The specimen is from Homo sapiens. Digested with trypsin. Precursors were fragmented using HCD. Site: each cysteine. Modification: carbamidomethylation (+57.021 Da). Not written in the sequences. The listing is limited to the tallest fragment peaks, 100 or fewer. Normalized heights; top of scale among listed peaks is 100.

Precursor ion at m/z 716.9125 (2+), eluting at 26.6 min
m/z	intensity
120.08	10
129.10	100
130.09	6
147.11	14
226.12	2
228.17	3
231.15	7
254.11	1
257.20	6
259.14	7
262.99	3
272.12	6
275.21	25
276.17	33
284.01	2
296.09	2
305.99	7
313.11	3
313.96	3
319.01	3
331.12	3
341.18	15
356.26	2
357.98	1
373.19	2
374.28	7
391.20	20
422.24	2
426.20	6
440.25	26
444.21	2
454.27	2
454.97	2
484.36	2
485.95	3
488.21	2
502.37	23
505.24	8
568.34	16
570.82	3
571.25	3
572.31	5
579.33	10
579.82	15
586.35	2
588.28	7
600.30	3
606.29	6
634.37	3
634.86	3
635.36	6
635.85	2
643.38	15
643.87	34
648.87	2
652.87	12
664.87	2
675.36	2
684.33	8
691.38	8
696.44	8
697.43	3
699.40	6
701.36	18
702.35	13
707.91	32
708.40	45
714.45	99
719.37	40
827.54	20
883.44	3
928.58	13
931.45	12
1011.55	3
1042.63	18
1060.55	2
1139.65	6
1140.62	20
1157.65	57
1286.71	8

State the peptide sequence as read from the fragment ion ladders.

Precursor at m/z 716.9125 and 2+, hence neutral mass 1431.810 Da.

The y ions, taken from the C-terminus, build up from water plus a proton (19.018):
y1 147.11: +128.09 = K
y2 275.21: +128.10 = K
y3 374.28: +99.07 = V
y4 502.37: +128.09 = K
y6 714.45: +212.08 = perhaps D + P (order unknown)
y7 827.54: +113.09 = L/I
y8 928.58: +101.04 = T
y9 1042.63: +114.05 = N
y10 1157.65: +115.02 = D
Intact peptide (MH+) less the final y ion: 275.17 = perhaps F + K (order unknown)

Reading from the N-terminal end, the b series starts at a proton (1.007):
b2 276.17: +275.16 = perhaps F + K (order unknown)
b3 391.20: +115.03 = D
b4 505.24: +114.04 = N
b5 606.29: +101.05 = T
b6 719.37: +113.08 = L/I
b8 931.45: +212.08 = perhaps D + P (order unknown)
b ion 1286.71: +355.26 = residues not identified by this step
Taking water and the last b ion from MH+ leaves 128.10 = K

So far the sequence reads <gap 275.16>DNTL<gap 212.08>KVKK, with masses in place of the unread parts. Each L may be isoleucine.

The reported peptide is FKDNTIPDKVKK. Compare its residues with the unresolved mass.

275.16 Da is FK, whose residues add up to 275.163.
212.08 Da is PD, whose residues add up to 212.080.
The peptide's calculated mass is 1431.809 Da.

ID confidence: 0.99
Explained peaks:
imm. F: 120.08
y1-H2O: 129.10
y1-NH3: 130.09
y1: 147.11
int(KV): 228.17
y2-H2O: 257.20
b2-NH3: 259.14
y2: 275.21
b2: 276.17
int(DNT-H2O): 313.11
int(DNT): 331.12
int(PDK): 341.18
y3-H2O: 356.26
b3-H2O: 373.19
y3: 374.28
b3: 391.20
int(PDKV): 440.25
int(DNTI): 444.21
y4-H2O: 484.36
b4-NH3: 488.21
y4: 502.37
b4: 505.24
int(PDKVK): 568.34
y10-NH3²⁺: 570.82
y10²⁺: 579.33
b5-H2O: 588.28
b5: 606.29
y11-H2O²⁺: 634.37
b11-H2O²⁺: 634.86
y11²⁺: 643.38
b11²⁺: 643.87
a6: 691.38
y6-H2O: 696.44
y6-NH3: 697.43
b6-H2O: 701.36
b6-NH3: 702.35
parent-H2O²⁺: 707.91
parent-NH3²⁺: 708.40
y6: 714.45
b6: 719.37
y7: 827.54
y8: 928.58
b8: 931.45
y9: 1042.63
y10-H2O: 1139.65
y10: 1157.65
b11: 1286.71